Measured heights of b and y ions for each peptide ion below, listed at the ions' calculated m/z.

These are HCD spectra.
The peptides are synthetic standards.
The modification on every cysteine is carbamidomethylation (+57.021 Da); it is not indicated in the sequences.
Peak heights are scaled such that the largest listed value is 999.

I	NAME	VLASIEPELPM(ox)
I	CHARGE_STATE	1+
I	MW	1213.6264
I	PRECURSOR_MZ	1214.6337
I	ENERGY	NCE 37
mz|Abundance|Annotation
602.285|40|y5
484.313|10|b5
376.190|100|y3
371.229|80|b4
284.197|70|b3
263.106|999|y2
213.160|160|b2
166.053|120|y1
$$$$

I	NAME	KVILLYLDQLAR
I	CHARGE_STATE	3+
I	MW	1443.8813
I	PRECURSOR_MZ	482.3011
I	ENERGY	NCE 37
mz|Abundance|Annotation
878.473|90|y7
730.486|170|b6
715.410|350|y6
602.326|999|y5
567.423|410|b5
487.299|729|y4
454.339|280|b4
359.240|330|y3
341.255|160|b3
246.156|290|y2
228.171|40|b2
175.119|350|y1
$$$$

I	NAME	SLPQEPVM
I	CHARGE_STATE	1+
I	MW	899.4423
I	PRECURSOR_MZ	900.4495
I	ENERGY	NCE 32
mz|Abundance|Annotation
700.333|999|y6
555.277|140|b5
475.222|380|y4
426.235|120|b4
346.180|989|y3
249.127|360|y2
150.058|60|y1
$$$$

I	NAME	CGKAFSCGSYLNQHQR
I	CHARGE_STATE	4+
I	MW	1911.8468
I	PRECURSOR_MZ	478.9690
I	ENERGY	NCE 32
mz|Abundance|Annotation
1102.539|120|y9
795.422|450|y6
682.338|999|y5
675.304|150|y11++
651.292|230|b6
631.788|220|y10++
616.265|160|b11++
568.295|360|y4
564.260|280|b5
551.773|579|y9++
523.262|320|y8++
479.746|410|y7++
440.236|599|y3
421.528|50|y10+++
417.191|190|b4
398.215|400|y6++
341.673|250|y5++
326.150|60|b6++
303.178|410|y2
218.059|120|b2
175.119|300|y1
$$$$

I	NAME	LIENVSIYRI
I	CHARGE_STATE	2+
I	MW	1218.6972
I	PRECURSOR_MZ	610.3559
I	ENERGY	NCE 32
mz|Abundance|Annotation
1106.620|80|y9
993.536|999|y8
864.494|410|y7
750.451|200|y6
651.382|799|y5
569.329|30|b5
564.350|120|y4
470.261|50|b4
451.266|170|y3
356.218|50|b3
288.203|50|y2
227.175|270|b2
$$$$

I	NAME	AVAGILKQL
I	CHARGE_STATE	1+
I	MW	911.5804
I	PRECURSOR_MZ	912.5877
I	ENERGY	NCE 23
mz|Abundance|Annotation
781.493|999|b8
742.482|220|y7
671.445|120|y6
653.434|460|b7
525.340|480|b6
501.340|340|y4
412.255|360|b5
388.255|370|y3
299.171|70|b4
260.160|30|y2
242.150|20|b3
$$$$

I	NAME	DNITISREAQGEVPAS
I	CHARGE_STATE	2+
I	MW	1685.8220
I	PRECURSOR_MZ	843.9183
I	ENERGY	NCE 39
mz|Abundance|Annotation
1413.697|40|b13
1344.675|30|y13
1314.628|519|b12
1185.586|60|b11
1130.544|50|y11
1128.564|70|b10
1000.506|50|b9
929.469|60|b8
800.426|50|b7
786.405|40|y15++
444.209|120|b4
373.208|60|y4
343.161|80|b3
274.140|999|y3
230.077|430|b2
177.087|100|y2
106.050|30|y1
$$$$

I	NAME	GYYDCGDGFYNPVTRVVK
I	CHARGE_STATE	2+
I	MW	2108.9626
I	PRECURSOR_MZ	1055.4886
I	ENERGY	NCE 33
mz|Abundance|Annotation
1726.822|250|y15
1611.795|160|y14
1451.764|480|y13
1394.743|140|y12
1279.716|759|y11
1222.694|120|y10
1075.626|430|y9
1026.978|120|y17++
945.446|240|y16++
912.562|490|y8
863.914|340|y15++
806.401|589|y14++
798.520|999|y7
726.386|90|y13++
701.467|70|y6
640.362|90|y11++
602.398|260|y5
501.351|160|y4
384.155|80|b3
246.181|150|y2
221.092|140|b2
147.113|170|y1
$$$$